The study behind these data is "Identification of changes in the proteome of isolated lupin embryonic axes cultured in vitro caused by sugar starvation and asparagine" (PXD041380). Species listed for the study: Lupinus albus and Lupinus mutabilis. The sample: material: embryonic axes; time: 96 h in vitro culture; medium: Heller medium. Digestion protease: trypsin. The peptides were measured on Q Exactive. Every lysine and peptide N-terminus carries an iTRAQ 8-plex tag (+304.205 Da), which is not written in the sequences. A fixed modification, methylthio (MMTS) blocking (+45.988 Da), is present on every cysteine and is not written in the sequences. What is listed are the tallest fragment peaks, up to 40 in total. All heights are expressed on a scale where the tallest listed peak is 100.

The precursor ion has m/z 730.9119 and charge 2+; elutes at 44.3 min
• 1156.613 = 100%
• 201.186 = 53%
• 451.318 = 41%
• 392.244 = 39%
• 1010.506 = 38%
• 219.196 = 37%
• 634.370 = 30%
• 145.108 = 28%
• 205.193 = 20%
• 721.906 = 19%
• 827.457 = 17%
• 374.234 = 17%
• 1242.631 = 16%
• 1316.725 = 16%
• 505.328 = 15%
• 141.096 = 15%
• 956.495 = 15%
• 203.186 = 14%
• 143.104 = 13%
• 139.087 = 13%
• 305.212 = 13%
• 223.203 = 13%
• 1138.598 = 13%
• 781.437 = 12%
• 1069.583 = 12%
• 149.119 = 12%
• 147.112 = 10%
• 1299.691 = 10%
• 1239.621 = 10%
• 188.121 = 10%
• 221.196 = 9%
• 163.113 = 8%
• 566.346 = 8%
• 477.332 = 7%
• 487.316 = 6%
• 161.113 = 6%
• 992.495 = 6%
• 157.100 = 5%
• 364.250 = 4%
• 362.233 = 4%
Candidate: SIEFNDK, probability 0.99
PTMs: only the fixed ones | Monoisotopic mass: 1459.8132 Da | Explained intensity: 38% | Bond coverage: 6 of 6 | Neutral mass: 1459.809 Da
Fragment assignments: y1 +K at 451.32; y2 +D at 566.35; y4 +FN at 827.46; y5 +E at 956.50; y6 +I at 1069.58; b1 +S at 392.24; b2 +I at 505.33; b3 +E at 634.37; b4 +F at 781.44; b6 +ND at 1010.51; b2-H2O at 487.32; b6-H2O at 992.50; a1 at 364.25; a2 at 477.33; precursor-H2O^2 at 721.91; intact tag at 305.21